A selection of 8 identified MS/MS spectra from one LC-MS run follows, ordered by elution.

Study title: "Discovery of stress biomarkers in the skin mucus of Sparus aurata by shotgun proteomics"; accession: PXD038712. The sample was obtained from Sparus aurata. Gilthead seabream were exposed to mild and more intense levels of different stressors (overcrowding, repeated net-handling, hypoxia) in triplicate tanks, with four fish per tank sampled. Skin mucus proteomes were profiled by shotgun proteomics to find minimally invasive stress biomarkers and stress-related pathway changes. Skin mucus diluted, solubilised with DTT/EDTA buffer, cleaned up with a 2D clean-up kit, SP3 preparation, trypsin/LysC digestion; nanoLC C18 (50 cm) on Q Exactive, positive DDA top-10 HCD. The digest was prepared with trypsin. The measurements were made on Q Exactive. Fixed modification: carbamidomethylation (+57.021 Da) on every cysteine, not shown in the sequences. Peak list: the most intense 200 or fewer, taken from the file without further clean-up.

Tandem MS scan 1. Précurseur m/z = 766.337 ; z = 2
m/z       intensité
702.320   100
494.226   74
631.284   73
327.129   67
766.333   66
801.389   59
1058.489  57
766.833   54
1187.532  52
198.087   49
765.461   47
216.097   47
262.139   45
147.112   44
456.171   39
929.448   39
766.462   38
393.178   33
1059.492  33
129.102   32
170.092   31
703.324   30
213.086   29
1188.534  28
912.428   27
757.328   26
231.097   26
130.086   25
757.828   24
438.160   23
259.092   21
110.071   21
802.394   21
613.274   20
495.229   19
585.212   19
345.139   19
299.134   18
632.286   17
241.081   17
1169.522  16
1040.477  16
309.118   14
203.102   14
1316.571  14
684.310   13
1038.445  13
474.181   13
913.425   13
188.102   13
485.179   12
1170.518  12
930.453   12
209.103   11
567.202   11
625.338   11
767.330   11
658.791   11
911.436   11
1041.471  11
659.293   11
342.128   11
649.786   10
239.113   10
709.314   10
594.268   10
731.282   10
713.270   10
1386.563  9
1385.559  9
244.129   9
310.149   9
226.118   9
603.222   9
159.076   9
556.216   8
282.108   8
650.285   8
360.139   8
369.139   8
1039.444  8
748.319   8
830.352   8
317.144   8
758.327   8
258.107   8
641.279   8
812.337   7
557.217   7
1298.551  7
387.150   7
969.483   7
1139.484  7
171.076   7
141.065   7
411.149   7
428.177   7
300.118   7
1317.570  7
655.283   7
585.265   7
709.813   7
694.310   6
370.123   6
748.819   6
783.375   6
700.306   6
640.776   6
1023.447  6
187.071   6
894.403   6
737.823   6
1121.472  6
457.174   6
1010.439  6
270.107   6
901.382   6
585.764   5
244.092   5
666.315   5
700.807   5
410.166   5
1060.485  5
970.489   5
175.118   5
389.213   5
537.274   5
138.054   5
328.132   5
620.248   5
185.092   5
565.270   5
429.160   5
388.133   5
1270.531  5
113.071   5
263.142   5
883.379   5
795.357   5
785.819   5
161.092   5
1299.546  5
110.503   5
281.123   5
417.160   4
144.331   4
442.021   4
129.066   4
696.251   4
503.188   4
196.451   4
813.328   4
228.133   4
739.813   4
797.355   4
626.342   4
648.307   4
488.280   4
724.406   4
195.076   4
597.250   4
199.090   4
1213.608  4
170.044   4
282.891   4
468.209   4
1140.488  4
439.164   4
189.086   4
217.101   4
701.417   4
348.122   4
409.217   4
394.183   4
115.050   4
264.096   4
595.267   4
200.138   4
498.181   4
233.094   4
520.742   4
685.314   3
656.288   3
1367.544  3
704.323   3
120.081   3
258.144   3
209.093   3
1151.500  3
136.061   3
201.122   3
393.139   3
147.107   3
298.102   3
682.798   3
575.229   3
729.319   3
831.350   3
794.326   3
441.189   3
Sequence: GGTEEEQVAHTMDK (prob. 99%)
Peak identities:
- 147.112: y1
- 262.139: y2
- 393.178: y3
- 494.226: y4
- 631.284: y5
- 702.320: y6
- 801.389: y7
- 929.448: y8
- 1058.489: y9
- 1187.532: y10
- 594.268: y10++
- 1316.571: y11
- 658.791: y11++
- 709.314: y12++
- 737.823: y13++
- 115.050: b2
- 216.097: b3
- 345.139: b4
- 474.181: b5
- 603.222: b6
- 731.282: b7
- 830.352: b8
- 901.382: b9
- 1038.445: b10
- 1139.484: b11
- 1270.531: b12
- 1385.559: b13
- 129.102: y1-H2O
- 130.086: y1-NH3
- 244.129: y2-H2O
- 613.274: y5-H2O
- 684.310: y6-H2O
- 783.375: y7-H2O
- 911.436: y8-H2O
- 912.428: y8-NH3
- 1040.477: y9-H2O
- 520.742: y9-H2O++
- 1169.522: y10-H2O
- 585.265: y10-H2O++
- 1298.551: y11-H2O
- 649.786: y11-H2O++
- 700.306: y12-H2O++
- 198.087: b3-H2O
- 327.129: b4-H2O
- 456.171: b5-H2O
- 585.212: b6-H2O
- 713.270: b7-H2O
- 812.337: b8-H2O
- 813.328: b8-NH3
- 883.379: b9-H2O
- 1121.472: b11-H2O
- 1367.544: b13-H2O
- 188.102: a3
- 317.144: a4
- 575.229: a6
- 757.328: precursor-H2O++
- 766.333: precursor++
- 141.065: internal GT-H2O
- 159.076: internal GT
- 200.138: internal QV-CO
- 203.102: internal TE-CO
- 209.103: internal AH
- 213.086: internal TE-H2O
- 228.133: internal QV
- 231.097: internal TE
- 233.094: internal TM
- 239.113: internal HT
- 241.081: internal EE-H2O
- 258.107: internal EQ
- 259.092: internal EE
- 310.149: internal AHT
- 342.128: internal TEE-H2O
- 348.122: internal TMD
- 360.139: internal TEE
- 369.139: internal EEQ-H2O
- 370.123: internal EEE-H2O
- 387.150: internal EEQ
- 388.133: internal EEE
- 409.217: internal VAHT
- 417.160: internal GTEE
- 441.189: internal AHTM
- 485.179: internal HTMD
- 110.071: imm(H)
- 199.090: b3-H2O 13C
- 217.101: b3 13C
- 263.142: y2 13C
- 328.132: b4-H2O 13C
- 394.183: y3 13C
- 457.174: b5-H2O 13C
- 495.229: y4 13C
- 585.764: y10-H2O++ 13C
- 632.286: y5 13C
- 650.285: y11-H2O++ 13C
- 659.293: y11++ 13C
- 685.314: y6-H2O 13C
- 700.807: y12-H2O++ 13C
- 703.324: y6 13C
- 704.323: y6 13C2
- 709.813: y12++ 13C
- 757.828: precursor-H2O++ 13C
- 758.327: precursor-H2O++ 13C2
- 766.833: precursor++ 13C
- 767.330: precursor++ 13C2
- 802.394: y7 13C
- 831.350: b8 13C
- 913.425: y8-NH3 13C
- 930.453: y8 13C
- 1039.444: b10 13C
- 1059.492: y9 13C
- 1140.488: b11 13C
- 1170.518: y10-H2O 13C
- 1188.534: y10 13C
- 1299.546: y11-H2O 13C
- 1317.570: y11 13C
- 1386.563: b13 13C
Another precursor seems to contribute: TSEGSVNMVHVNQK/2 at m/z 765.37, with b2 189.086, y3 389.213, y4 488.280, y5 625.338, y6 724.406, y8 969.483

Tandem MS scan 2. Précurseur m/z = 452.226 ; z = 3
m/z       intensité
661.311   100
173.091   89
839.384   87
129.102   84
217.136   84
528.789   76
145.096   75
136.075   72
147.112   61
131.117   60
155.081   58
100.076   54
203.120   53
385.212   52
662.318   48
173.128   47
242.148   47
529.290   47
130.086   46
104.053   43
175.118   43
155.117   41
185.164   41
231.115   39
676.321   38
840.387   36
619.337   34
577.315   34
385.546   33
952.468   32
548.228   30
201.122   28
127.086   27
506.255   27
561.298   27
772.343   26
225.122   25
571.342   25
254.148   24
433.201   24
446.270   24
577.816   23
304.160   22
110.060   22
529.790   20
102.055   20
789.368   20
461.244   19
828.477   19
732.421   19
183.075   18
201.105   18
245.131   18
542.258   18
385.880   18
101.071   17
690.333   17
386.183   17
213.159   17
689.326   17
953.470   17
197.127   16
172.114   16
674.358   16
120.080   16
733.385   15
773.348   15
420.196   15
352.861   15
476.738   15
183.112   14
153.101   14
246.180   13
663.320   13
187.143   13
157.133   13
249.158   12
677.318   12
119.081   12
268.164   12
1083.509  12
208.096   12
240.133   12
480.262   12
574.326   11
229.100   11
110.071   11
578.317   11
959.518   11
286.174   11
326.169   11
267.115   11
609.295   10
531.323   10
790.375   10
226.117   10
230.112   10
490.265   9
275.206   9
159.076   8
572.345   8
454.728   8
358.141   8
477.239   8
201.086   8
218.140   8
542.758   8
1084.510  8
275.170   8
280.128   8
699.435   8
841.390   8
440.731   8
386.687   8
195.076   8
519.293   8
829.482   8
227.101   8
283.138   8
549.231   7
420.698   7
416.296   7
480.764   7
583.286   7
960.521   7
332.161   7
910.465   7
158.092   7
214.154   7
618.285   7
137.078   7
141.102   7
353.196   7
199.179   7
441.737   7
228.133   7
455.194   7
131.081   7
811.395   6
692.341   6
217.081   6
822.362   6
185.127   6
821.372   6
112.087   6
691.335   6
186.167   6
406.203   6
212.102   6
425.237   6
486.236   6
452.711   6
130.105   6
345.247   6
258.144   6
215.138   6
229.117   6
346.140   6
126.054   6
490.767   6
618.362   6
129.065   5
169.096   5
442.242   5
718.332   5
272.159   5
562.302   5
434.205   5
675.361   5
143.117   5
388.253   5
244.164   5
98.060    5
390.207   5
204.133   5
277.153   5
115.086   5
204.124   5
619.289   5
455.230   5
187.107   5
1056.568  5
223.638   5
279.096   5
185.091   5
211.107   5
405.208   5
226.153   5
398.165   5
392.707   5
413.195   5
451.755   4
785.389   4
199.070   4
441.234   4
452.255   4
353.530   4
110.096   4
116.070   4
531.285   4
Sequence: ATVMIYDDGNKK (prob. 99%)
Peak identities:
- 147.112: y1
- 275.206: y2
- 446.270: y4
- 223.638: y4++
- 561.298: y5
- 676.321: y6
- 839.384: y7
- 420.196: y7++
- 952.468: y8
- 476.738: y8++
- 1083.509: y9
- 542.258: y9++
- 173.091: b2
- 272.159: b3
- 129.102: y1-H2O
- 130.086: y1-NH3
- 821.372: y7-H2O
- 822.362: y7-NH3
- 155.081: b2-H2O
- 254.148: b3-H2O
- 145.096: a2
- 244.164: a3
- 332.161: internal TVM
- 104.053: imm(M)
- 136.075: imm(Y)
- 130.105: y1-H2O 13C
- 137.078: imm(Y) 13C
- 420.698: y7++ 13C
- 477.239: y8++ 13C
- 542.758: y9++ 13C
- 562.302: y5 13C
- 840.387: y7 13C
- 841.390: y7 13C2
- 953.470: y8 13C
- 1084.510: y9 13C

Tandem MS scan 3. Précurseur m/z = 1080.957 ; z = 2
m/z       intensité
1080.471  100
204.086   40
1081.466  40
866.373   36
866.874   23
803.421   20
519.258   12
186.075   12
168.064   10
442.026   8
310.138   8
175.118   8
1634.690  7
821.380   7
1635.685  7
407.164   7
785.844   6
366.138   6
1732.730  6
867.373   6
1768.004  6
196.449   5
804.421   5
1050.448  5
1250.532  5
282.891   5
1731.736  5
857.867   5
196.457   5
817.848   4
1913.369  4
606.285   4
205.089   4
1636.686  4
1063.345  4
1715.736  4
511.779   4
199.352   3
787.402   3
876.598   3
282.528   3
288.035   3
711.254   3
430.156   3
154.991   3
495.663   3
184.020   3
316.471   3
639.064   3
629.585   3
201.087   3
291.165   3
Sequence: AEDNPPDTAAENDSQSPMGSK (prob. 90%)
Peak identities:
- 291.165: y3
- 519.258: y5
- 606.285: y6
- 821.380: y8
- 1050.448: y10
- 1250.532: y12
- 1634.690: y16
- 817.848: y16++
- 1731.736: y17
- 866.373: y17++
- 201.087: b2
- 430.156: b4
- 857.867: y17-NH3++
- 310.138: internal PPD
- 866.874: y17++ 13C
- 867.373: y17++ 13C2
- 1635.685: y16 13C
- 1636.686: y16 13C2
- 1732.730: y17 13C

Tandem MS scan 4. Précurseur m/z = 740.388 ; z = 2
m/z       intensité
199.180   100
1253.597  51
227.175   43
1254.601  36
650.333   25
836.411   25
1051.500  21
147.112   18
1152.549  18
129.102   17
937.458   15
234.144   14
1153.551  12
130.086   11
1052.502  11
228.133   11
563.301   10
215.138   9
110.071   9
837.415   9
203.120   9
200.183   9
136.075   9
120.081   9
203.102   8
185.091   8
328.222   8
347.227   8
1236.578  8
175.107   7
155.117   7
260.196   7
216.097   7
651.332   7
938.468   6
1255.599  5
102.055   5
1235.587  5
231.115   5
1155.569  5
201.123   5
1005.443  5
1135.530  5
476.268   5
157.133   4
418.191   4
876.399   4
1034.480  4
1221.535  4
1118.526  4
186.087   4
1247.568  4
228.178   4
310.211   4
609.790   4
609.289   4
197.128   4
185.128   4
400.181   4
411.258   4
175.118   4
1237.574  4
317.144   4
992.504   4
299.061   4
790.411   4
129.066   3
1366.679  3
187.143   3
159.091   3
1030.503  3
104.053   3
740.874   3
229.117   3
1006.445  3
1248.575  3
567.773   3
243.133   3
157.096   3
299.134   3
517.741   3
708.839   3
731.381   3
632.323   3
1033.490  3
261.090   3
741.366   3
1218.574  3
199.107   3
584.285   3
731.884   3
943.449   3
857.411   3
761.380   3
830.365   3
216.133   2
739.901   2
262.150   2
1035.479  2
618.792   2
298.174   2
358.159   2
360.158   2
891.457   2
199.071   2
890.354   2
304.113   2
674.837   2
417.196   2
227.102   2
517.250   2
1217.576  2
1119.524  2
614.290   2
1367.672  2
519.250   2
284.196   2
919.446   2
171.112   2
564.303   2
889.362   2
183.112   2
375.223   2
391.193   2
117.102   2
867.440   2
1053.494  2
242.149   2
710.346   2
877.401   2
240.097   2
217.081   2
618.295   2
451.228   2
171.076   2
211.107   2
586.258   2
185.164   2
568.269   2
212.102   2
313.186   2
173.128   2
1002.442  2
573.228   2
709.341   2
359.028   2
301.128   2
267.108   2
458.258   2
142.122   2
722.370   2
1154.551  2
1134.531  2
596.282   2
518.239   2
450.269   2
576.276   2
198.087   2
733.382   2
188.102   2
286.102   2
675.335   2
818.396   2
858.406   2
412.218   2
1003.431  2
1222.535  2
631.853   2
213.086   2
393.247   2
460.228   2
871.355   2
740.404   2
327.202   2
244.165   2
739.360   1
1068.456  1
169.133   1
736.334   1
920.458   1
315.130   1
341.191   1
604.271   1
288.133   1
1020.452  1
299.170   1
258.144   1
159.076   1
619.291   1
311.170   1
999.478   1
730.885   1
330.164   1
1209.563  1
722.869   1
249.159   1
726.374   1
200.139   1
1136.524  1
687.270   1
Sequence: IITTNTWSSELSK (prob. 99%)
Peak identities:
- 147.112: y1
- 234.144: y2
- 347.227: y3
- 476.268: y4
- 563.301: y5
- 650.333: y6
- 836.411: y7
- 937.458: y8
- 1051.500: y9
- 1152.549: y10
- 1253.597: y11
- 1366.679: y12
- 227.175: b2
- 328.222: b3
- 129.102: y1-H2O
- 130.086: y1-NH3
- 216.133: y2-H2O
- 458.258: y4-H2O
- 632.323: y6-H2O
- 818.396: y7-H2O
- 919.446: y8-H2O
- 460.228: y8-H2O++
- 1033.490: y9-H2O
- 1034.480: y9-NH3
- 517.250: y9-H2O++
- 517.741: y9-NH3++
- 1134.531: y10-H2O
- 1135.530: y10-NH3
- 567.773: y10-H2O++
- 1235.587: y11-H2O
- 1236.578: y11-NH3
- 618.295: y11-H2O++
- 618.792: y11-NH3++
- 674.837: y12-H2O++
- 310.211: b3-H2O
- 411.258: b4-H2O
- 199.180: a2
- 731.381: precursor-H2O++
- 173.128: internal LS-CO
- 175.107: internal TT-CO
- 183.112: internal LS-H2O
- 185.091: internal TT-H2O
- 187.143: internal IT-CO
- 188.102: internal TN-CO
- 197.128: internal IT-H2O
- 198.087: internal TN-H2O
- 199.071: internal SE-H2O
- 201.123: internal LS
- 203.102: internal TT
- 215.138: internal IT
- 216.097: internal TN
- 217.081: internal SE
- 243.133: internal EL
- 286.102: internal SSE-H2O
- 288.133: internal TW
- 299.134: internal TTN-H2O
- 304.113: internal SSE
- 317.144: internal TTN
- 330.164: internal SEL
- 417.196: internal SSEL
- 418.191: internal TTNT
- 102.055: imm(E)
- 159.091: imm(W)
- 200.183: a2 13C
- 228.178: b2 13C
- 518.239: y9-NH3++ 13C
- 564.303: y5 13C
- 568.269: y10-H2O++ 13C
- 619.291: y11-NH3++ 13C
- 651.332: y6 13C
- 675.335: y12-H2O++ 13C
- 731.884: precursor-H2O++ 13C
- 837.415: y7 13C
- 920.458: y8-H2O 13C
- 938.468: y8 13C
- 1035.479: y9-NH3 13C
- 1052.502: y9 13C
- 1136.524: y10-NH3 13C
- 1153.551: y10 13C
- 1154.551: y10 13C2
- 1237.574: y11-NH3 13C
- 1254.601: y11 13C
- 1255.599: y11 13C2
- 1367.672: y12 13C
Another precursor seems to contribute: VMELEDELQESR/2 at m/z 739.35, with y1 175.118, b2 231.115, y2 262.150, b3 360.158, y3 391.193, y4 519.250, y6 761.380, y7 876.399, y8 1005.443, y9 1118.526, y10 1247.568

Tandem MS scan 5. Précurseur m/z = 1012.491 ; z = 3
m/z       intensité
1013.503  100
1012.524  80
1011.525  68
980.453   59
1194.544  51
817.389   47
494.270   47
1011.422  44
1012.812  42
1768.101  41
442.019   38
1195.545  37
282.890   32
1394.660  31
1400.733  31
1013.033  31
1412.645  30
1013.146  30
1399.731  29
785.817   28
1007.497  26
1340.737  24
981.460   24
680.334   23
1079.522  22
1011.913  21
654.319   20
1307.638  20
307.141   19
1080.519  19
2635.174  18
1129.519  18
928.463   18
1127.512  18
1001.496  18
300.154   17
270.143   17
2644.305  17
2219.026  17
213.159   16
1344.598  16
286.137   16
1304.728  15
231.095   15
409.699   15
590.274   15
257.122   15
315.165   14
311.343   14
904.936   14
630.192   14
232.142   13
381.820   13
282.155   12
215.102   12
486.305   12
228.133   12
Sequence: VITNYQSAHDVDANLSIDVYHADYGVR (prob. 90%)
Peak identities:
- 494.270: y4
- 680.334: y6
- 817.389: y7
- 980.453: y8
- 1079.522: y9
- 1194.544: y10
- 1307.638: y11
- 654.319: y11++
- 1394.660: y12
- 213.159: b2
- 1129.519: b10
- 2219.026: b20
- 1344.598: b24-NH3++
- 286.137: internal VDA
- 315.165: internal NLS
- 981.460: y8 13C
- 1080.519: y9 13C
- 1195.545: y10 13C

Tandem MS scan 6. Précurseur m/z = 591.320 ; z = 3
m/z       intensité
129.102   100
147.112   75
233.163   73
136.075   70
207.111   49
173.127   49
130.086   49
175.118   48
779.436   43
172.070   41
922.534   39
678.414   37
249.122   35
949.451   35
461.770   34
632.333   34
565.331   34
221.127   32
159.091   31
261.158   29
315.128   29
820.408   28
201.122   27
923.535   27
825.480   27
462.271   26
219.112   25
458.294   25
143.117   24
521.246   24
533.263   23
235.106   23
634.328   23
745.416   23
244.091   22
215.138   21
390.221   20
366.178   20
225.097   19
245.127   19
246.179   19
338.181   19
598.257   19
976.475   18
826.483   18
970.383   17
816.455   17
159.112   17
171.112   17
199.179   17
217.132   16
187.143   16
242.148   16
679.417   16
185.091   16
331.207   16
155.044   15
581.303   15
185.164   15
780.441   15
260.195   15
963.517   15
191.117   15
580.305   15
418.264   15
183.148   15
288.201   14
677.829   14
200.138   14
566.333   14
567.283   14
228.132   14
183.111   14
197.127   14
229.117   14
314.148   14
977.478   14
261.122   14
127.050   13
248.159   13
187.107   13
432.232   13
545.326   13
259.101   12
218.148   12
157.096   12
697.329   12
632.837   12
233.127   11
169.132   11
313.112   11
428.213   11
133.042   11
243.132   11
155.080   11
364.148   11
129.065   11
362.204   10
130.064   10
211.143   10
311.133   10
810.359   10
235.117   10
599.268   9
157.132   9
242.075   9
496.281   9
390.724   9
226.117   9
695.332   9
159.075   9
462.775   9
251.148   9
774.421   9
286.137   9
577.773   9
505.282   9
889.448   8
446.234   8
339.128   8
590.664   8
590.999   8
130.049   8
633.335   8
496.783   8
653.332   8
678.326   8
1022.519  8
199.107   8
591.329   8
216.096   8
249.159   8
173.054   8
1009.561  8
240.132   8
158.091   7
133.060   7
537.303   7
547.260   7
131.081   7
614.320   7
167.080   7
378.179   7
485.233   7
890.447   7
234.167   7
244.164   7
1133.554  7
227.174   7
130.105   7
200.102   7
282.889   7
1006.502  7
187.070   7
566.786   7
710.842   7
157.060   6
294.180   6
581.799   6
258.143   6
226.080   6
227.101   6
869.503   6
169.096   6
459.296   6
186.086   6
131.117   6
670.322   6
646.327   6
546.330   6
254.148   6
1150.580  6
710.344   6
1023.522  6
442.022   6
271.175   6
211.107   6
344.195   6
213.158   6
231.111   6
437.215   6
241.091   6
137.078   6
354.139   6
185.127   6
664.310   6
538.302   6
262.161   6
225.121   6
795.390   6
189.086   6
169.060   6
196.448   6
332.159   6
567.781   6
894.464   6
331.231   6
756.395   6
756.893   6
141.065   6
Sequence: LFTFLQQDPHSPLTK (prob. 99%)
Peak identities:
- 147.112: y1
- 248.159: y2
- 458.294: y4
- 545.326: y5
- 779.436: y7
- 390.221: y7++
- 894.464: y8
- 1022.519: y9
- 1150.580: y10
- 632.333: y11++
- 756.395: y13++
- 261.158: b2
- 362.204: b3
- 129.102: y1-H2O
- 130.086: y1-NH3
- 1133.554: y10-NH3
- 566.786: y10-H2O++
- 567.283: y10-NH3++
- 344.195: b3-H2O
- 976.475: b8-NH3
- 233.163: a2
- 234.167: a2 13C
- 262.161: b2 13C
- 390.724: y7++ 13C
- 459.296: y4 13C
- 546.330: y5 13C
- 567.781: y10-NH3++ 13C
- 632.837: y11++ 13C
- 633.335: y11++ 13C2
- 756.893: y13++ 13C
- 780.441: y7 13C
- 977.478: b8-NH3 13C
- 1023.522: y9 13C
Another precursor seems to contribute: GNSPFIFSLAK/2 at m/z 590.82, with b2 172.070, y2 218.148, b3 259.101, y3 331.231, y4 418.264, y5 565.331, y6 678.414, y7 825.480, y8 922.534, y9 1009.561

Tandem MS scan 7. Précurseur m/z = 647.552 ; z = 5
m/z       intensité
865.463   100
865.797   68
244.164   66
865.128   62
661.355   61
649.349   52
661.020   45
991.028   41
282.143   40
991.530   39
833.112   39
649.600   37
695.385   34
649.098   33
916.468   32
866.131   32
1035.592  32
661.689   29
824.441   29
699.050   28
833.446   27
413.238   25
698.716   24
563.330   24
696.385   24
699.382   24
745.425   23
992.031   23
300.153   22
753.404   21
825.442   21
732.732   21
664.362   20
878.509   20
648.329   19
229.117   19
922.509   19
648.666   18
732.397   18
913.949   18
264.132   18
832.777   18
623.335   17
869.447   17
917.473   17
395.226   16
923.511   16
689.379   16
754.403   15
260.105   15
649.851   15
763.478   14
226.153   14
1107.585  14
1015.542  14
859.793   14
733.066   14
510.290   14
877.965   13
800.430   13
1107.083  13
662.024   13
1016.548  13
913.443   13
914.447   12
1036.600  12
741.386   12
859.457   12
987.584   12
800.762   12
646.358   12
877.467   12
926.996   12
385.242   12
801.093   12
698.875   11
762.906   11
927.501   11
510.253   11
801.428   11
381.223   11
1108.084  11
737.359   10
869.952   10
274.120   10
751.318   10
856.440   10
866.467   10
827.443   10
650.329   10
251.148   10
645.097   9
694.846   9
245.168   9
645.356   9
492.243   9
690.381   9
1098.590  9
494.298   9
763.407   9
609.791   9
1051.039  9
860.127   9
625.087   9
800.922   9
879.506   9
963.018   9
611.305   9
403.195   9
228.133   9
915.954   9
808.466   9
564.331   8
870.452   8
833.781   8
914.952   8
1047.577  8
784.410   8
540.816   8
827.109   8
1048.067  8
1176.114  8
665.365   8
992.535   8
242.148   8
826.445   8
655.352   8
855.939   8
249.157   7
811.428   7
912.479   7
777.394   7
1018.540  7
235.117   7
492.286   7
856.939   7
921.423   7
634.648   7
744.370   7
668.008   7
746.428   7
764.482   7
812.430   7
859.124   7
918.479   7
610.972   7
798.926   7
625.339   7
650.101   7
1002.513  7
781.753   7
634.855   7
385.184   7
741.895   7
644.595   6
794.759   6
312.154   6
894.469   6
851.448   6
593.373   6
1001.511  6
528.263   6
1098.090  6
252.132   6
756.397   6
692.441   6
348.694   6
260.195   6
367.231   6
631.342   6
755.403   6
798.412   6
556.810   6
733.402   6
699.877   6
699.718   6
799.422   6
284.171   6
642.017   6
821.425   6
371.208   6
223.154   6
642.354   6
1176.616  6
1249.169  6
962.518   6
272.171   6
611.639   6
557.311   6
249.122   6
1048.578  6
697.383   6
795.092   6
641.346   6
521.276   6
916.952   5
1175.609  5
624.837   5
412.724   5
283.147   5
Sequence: DLPTTLPPGFTIGAVLERENPHDAVVLHPK (prob. 90%)
Peak identities:
- 244.164: y2
- 381.223: y3
- 593.373: y5
- 692.441: y6
- 763.478: y7
- 878.509: y8
- 556.810: y10++
- 756.397: y13++
- 877.467: y15++
- 926.996: y16++
- 962.518: y17++
- 642.017: y17+++
- 991.028: y18++
- 661.020: y18+++
- 1047.577: y19++
- 698.716: y19+++
- 1098.090: y20++
- 732.397: y20+++
- 800.430: y22+++
- 832.777: y23+++
- 865.128: y24+++
- 229.117: b2
- 528.263: b5
- 641.346: b6
- 226.153: y2-H2O
- 510.253: b5-H2O
- 623.335: b6-H2O
- 228.133: internal GAV
- 242.148: internal IGA
- 252.132: internal PPG
- 282.143: internal PTT-H2O
- 300.153: internal PTT
- 403.195: internal PGFT
- 413.238: internal LPTT
- 510.290: internal PTTLP
- 245.168: y2 13C
- 283.147: internal PTT-H2O 13C
- 557.311: y10++ 13C
- 642.354: y17+++ 13C
- 661.355: y18+++ 13C
- 661.689: y18+++ 13C2
- 662.024: y18+++ 13C3
- 699.050: y19+++ 13C
- 699.382: y19+++ 13C2
- 699.718: y19+++ 13C3
- 732.732: y20+++ 13C
- 733.066: y20+++ 13C2
- 733.402: y20+++ 13C3
- 764.482: y7 13C
- 800.762: y22+++ 13C
- 801.093: y22+++ 13C2
- 801.428: y22+++ 13C3
- 833.112: y23+++ 13C
- 833.446: y23+++ 13C2
- 833.781: y23+++ 13C3
- 865.463: y24+++ 13C
- 865.797: y24+++ 13C2
- 866.131: y24+++ 13C3
- 877.965: y15++ 13C
- 879.506: y8 13C
- 927.501: y16++ 13C
- 963.018: y17++ 13C
- 991.530: y18++ 13C
- 992.031: y18++ 13C2
- 992.535: y18++ 13C3
- 1098.590: y20++ 13C

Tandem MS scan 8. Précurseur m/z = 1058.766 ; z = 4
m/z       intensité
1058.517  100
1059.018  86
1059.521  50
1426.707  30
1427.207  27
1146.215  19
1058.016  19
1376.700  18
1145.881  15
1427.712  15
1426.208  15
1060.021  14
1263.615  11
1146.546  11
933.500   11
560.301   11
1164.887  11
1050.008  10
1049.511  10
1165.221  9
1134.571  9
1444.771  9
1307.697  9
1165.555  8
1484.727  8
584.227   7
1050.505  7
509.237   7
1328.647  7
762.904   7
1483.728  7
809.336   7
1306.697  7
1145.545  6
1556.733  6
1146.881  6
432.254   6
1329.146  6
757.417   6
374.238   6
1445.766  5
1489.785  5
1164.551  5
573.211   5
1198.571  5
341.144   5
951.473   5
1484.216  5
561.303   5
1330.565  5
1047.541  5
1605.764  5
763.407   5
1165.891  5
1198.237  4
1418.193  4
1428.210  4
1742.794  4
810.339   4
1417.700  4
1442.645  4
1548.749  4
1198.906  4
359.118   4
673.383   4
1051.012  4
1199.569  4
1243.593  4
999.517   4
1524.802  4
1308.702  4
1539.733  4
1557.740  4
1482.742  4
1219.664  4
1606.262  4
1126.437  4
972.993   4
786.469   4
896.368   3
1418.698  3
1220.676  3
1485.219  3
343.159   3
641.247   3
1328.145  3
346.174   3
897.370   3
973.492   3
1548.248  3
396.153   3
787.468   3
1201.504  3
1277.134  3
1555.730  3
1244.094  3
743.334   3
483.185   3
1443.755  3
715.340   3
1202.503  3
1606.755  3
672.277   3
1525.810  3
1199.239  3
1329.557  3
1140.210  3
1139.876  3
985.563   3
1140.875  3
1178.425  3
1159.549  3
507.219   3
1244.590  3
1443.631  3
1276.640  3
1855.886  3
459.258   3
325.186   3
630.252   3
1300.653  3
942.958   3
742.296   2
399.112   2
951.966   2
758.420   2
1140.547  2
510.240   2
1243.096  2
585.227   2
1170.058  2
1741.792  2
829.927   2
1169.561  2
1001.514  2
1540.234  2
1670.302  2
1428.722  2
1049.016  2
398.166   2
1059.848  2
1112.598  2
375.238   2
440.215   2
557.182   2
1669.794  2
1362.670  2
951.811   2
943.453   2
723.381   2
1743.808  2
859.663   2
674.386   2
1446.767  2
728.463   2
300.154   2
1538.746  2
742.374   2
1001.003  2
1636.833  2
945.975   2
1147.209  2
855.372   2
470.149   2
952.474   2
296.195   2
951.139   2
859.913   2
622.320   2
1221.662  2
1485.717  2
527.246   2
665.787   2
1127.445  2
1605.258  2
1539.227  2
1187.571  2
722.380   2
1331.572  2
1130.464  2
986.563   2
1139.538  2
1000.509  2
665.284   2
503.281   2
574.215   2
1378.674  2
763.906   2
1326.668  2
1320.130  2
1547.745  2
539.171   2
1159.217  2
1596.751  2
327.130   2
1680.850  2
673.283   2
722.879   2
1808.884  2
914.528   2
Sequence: IYYSITGPGADQDPVGLFFMDRDNGNLYLNQPLDREK (prob. 90%)
Peak identities:
- 432.254: y3
- 757.417: y6
- 999.517: y8
- 1112.598: y9
- 972.993: y16++
- 1169.561: y19++
- 1243.096: y20++
- 1328.145: y22++
- 1426.208: y24++
- 951.139: y24+++
- 1483.728: y25++
- 1547.745: y26++
- 1605.258: y27++
- 1145.545: y30+++
- 1164.551: y31+++
- 1198.237: y32+++
- 440.215: b3
- 527.246: b4
- 1417.700: y24-NH3++
- 1538.746: y26-H2O++
- 1539.227: y26-NH3++
- 1596.751: y27-NH3++
- 509.237: b4-H2O
- 622.320: b5-H2O
- 341.144: internal QDP
- 359.118: internal DQD
- 584.227: internal PGADQD
- 510.240: b4-H2O 13C
- 585.227: internal PGADQD 13C
- 758.420: y6 13C
- 951.473: y24+++ 13C
- 951.811: y24+++ 13C2
- 973.492: y16++ 13C
- 1145.881: y30+++ 13C
- 1146.215: y30+++ 13C2
- 1146.546: y30+++ 13C3
- 1164.887: y31+++ 13C
- 1165.221: y31+++ 13C2
- 1165.555: y31+++ 13C3
- 1170.058: y19++ 13C
- 1198.571: y32+++ 13C
- 1198.906: y32+++ 13C2
- 1199.239: y32+++ 13C3
- 1243.593: y20++ 13C
- 1244.094: y20++ 13C2
- 1244.590: y20++ 13C3
- 1328.647: y22++ 13C
- 1329.146: y22++ 13C2
- 1418.193: y24-NH3++ 13C
- 1418.698: y24-NH3++ 13C2
- 1426.707: y24++ 13C
- 1427.207: y24++ 13C2
- 1427.712: y24++ 13C3
- 1539.733: y26-NH3++ 13C
- 1540.234: y26-NH3++ 13C2
- 1548.248: y26++ 13C
- 1548.749: y26++ 13C2
- 1605.764: y27++ 13C
- 1606.262: y27++ 13C2
- 1606.755: y27++ 13C3